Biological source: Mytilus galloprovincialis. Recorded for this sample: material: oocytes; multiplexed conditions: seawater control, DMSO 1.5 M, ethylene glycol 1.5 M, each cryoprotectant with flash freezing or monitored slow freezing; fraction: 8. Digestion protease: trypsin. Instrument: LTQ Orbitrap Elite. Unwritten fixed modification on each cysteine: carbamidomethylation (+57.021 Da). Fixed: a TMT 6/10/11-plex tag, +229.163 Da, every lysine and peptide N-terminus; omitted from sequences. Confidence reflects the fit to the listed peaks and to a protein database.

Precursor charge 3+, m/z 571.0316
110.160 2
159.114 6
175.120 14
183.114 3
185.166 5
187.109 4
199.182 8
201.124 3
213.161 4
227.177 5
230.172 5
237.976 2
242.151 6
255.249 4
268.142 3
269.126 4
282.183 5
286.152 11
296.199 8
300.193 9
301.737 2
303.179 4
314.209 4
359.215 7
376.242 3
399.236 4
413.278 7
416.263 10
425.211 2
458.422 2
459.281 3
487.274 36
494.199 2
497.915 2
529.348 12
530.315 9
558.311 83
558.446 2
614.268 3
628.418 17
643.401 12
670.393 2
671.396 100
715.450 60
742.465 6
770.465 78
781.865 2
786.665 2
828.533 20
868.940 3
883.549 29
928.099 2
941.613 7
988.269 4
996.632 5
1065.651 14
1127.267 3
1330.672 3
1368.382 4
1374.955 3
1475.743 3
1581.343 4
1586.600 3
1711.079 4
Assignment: EQALVLLSVLIQR - 99%
Modified residues: only the fixed ones
Calculated monoisotopic mass: 1710.0606 Da
Precursor mass error: +7.2 ppm
Cleavages seen: 12 of 12
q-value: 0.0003
Source protein: Vitellogenin (MGAL_10B083961, A0A8B6F3S5)
Position in protein: 1549-1561
Species: Mytilus galloprovincialis
Observed mass: 1710.073 Da
Annotated peaks: 159.114 = internal-SV-CO | 175.120 = y1 | 183.114 = internal-LS-H2O | 185.166 = internal-LV-CO | 187.109 = internal-SV | 199.182 = internal-LL-CO | 201.124 = internal-LS | 213.161 = internal-LV | 227.177 = internal-LL | 230.172 = cleaved tag | 242.151 = internal-IQ | 282.183 = internal-LSV-H2O | 286.152 = y2-NH3 | 296.199 = internal-LLS-H2O | 300.193 = internal-LSV | 303.179 = y2 | 314.209 = internal-LLS | 359.215 = b1 | 399.236 = y3-NH3 | 413.278 = internal-VLLS | 416.263 = y3 | 459.281 = a2 | 487.274 = b2 | 529.348 = y4 | 530.315 = a3 | 558.311 = b3 | 628.418 = y5 | 643.401 = a4 | 671.396 = b4 | 715.450 = y6 | 742.465 = a5 | 770.465 = b5 | 828.533 = y7 | 883.549 = b6 | 941.613 = y8 | 996.632 = b7 | 1065.651 = b8-H2O | 1711.079 = precursor